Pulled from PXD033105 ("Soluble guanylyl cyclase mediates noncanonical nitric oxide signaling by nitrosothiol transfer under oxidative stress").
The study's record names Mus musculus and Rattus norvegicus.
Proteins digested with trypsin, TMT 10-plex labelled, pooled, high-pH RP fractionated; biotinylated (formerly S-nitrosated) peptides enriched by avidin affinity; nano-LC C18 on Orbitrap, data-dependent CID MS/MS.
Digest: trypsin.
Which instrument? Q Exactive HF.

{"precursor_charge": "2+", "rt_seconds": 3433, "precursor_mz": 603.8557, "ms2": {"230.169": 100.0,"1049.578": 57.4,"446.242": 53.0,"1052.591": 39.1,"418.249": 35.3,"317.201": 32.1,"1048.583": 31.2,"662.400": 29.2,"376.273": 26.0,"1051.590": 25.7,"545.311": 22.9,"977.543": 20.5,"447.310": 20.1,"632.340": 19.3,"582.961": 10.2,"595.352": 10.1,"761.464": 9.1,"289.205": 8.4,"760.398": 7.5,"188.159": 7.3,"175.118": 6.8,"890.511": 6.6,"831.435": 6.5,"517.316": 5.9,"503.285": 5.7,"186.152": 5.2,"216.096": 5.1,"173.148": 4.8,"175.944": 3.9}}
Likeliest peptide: (tmt)-SEVSQAK(tmt) (99%)
Elemental formula: C46[13C]8H93N11[15N]2O17
Precursor mass error: -4.4 ppm
Intensity explained: 63%
Bonds covered: 6 of 6
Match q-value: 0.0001
Protein match: Ankycorbin (Rai14, Q5U312)
Location: 824-830
Observed mass: 1205.697 Da
Order not fixed by the main ion series: none
Annotation:
- 376.273: y1
- 447.310: y2
- 662.400: y4
- 761.464: y5
- 890.511: y6
- 317.201: b1
- 446.242: b2
- 545.311: b3
- 632.340: b4
- 760.398: b5
- 831.435: b6
- 289.205: a1
- 418.249: a2
- 517.316: a3
- 216.096: internal-SQ
- 230.169: tag ion